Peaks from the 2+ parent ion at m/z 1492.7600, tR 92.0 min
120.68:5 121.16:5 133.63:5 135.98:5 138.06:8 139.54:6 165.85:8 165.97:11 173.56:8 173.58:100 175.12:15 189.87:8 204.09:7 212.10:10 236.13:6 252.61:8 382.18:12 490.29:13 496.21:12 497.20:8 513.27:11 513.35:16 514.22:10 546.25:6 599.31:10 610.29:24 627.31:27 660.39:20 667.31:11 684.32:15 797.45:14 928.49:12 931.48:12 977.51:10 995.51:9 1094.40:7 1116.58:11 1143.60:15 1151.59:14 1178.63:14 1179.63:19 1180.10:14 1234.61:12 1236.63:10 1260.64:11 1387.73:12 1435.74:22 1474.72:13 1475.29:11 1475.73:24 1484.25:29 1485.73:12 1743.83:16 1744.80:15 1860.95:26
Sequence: NPSTNLGPTLEPEEVVEHLMHGILTEK [fairly confident]
Mass error: +3.1 ppm | Matched intensity: 42% | Protein: Estradiol 17-beta-dehydrogenase 11 (Hsd17b11, Q9EQ06) | Location: 228-254 | Order not shown by the fragments: S3-N5, P8-L10, P12-E17, H18-L19, G22-I23, L24-K27
Fragment annotation:
y4 490.29
y6 +GI 660.39
y7 +H 797.45
y8 +M 928.49
y10 +HL 1178.63
y16 1860.95
y26^2 1435.74
b2 +NP 212.10
b5 +STN 514.22
b6 +L 627.31
b7 +G 684.32
b10 +PTL 995.51
b4-H2O 382.18
b5-H2O 496.21
b5-NH3 497.20
b6-NH3 610.29
b7-NH3 667.31
b10-H2O 977.51
a6 599.31
p-NH3^2 1484.25
y10 13C 1179.63

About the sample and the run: The sample is from Mus musculus. The study compares the lacrimal gland proteome of a mouse model of Sjögren's disease and aqueous-deficient dry eye with wild-type control mice. Lacrimal glands from 38-week-old male NOD-derived NOR/LtJ mice and age- and sex-matched BALB/c controls were analysed by label-free quantitative proteomics. The sample: material: lacrimal gland; strain: NOR/LtJ (NOD-derived); health: Sjögren's disease model (dry eye); time: 38 weeks of age; extract: urea lysate, S-Trap tryptic digest. The digestion used trypsin. Fragmentation by HCD; spectra measured on Orbitrap Fusion ETD.